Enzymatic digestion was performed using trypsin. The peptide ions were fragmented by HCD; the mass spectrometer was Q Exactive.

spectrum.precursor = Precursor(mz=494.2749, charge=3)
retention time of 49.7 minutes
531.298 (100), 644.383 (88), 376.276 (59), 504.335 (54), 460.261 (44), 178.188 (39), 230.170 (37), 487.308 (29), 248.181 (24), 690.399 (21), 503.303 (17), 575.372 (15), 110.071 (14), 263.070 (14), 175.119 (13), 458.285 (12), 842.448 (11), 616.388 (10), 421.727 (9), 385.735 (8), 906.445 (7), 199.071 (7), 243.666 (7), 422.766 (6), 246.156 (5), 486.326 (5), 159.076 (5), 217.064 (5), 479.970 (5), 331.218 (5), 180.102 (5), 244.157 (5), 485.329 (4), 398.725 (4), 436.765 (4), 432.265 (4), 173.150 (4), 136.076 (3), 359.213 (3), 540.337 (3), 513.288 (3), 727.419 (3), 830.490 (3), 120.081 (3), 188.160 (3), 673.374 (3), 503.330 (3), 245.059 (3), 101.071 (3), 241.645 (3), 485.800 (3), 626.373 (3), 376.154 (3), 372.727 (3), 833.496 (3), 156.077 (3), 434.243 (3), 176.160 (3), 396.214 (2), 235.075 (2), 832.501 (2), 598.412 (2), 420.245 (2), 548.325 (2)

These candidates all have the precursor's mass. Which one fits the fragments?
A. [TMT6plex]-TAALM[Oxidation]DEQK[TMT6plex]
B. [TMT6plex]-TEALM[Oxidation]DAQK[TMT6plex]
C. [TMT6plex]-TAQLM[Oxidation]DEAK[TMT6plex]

B, which is [TMT6plex]-TEALM[Oxidation]DAQK[TMT6plex]. Matched b and y ions: 3 for A, 9 for B and 2 for C.

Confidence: 0.99
Fragment ions: 531.298 -> b3; 644.383 -> b4; 376.276 -> y1; 504.335 -> y2; 460.261 -> b2; 230.170 -> intact tag; 487.308 -> y2-NH3; 690.399 -> y4; 503.303 -> a3; 575.372 -> y3; 263.070 -> internal-M[Oxidation]D; 842.448 -> b6-CH4SO; 616.388 -> a4; 906.445 -> b6; 486.326 -> y2-H2O; 331.218 -> b1; 244.157 -> y2-NH3(2+); 432.265 -> a2; 513.288 -> b3-H2O; 727.419 -> b5-CH4SO; 673.374 -> y4-NH3; 101.071 -> Imm-Q; 626.373 -> b4-H2O; 376.154 -> internal-LM[Oxidation]D; 235.075 -> internal-M[Oxidation]D-CO